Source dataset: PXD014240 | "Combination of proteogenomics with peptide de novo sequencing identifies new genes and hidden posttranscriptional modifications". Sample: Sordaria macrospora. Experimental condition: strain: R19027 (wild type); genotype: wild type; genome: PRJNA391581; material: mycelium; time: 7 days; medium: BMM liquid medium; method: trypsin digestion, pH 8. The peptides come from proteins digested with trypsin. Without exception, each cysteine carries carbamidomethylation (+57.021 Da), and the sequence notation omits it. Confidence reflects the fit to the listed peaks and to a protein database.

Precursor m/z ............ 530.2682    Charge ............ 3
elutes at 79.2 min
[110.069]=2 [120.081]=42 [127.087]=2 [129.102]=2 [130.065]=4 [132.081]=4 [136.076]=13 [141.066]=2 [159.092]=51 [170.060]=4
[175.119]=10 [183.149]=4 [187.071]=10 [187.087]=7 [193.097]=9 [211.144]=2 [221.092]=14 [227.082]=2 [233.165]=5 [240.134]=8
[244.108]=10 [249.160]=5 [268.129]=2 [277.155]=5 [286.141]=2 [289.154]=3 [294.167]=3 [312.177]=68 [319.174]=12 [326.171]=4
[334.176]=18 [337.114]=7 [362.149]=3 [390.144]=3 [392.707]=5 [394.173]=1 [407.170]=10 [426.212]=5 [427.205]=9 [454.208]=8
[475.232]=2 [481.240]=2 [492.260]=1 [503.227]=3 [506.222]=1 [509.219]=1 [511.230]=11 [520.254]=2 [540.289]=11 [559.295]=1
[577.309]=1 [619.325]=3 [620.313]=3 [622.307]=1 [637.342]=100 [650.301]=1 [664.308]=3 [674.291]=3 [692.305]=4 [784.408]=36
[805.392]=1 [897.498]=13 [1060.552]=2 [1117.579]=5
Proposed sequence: EGVWGYLFPLDHR
Certainty: almost certain
Modifications: none
Molecular formula: C76H105N19O19
Share of listed intensity explained: 87%
Bonds covered: 11 of 12
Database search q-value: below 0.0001
Protein match: Uncharacterized protein (SMACR_00634, A0A8S8ZTG5)
Location: 131-143
Species: Sordaria macrospora
Neutral mass: 1587.783 Da
Residues the ladder does not order: E1-G2
Annotated peaks: H immonium (110.069); F immonium (120.081); Y immonium (136.076); W immonium (159.092); y1 (175.119); int PL-CO (183.149); b2 (187.071); int GY-CO (193.097); int PL (211.144); int GY (221.092); int WG (244.108); int YL-CO (249.160); b3-H2O (268.129); int YL (277.155); b3 (286.141); y2-H2O (294.167); y2 (312.177); y5++ (319.174); int PLD (326.171); int GYL (334.176); y6++ (392.707); int WGY (407.170); y3 (427.205); b4-H2O (454.208); b5-H2O (511.230); int WGYL (520.254); y4 (540.289); y9++ (559.295); y5-H2O (619.325); y5-NH3 (620.313); y5 (637.342); a6 (664.308); b6-H2O (674.291); b6 (692.305); y6 (784.408); b7 (805.392); y7 (897.498); y8 (1060.552); y9 (1117.579)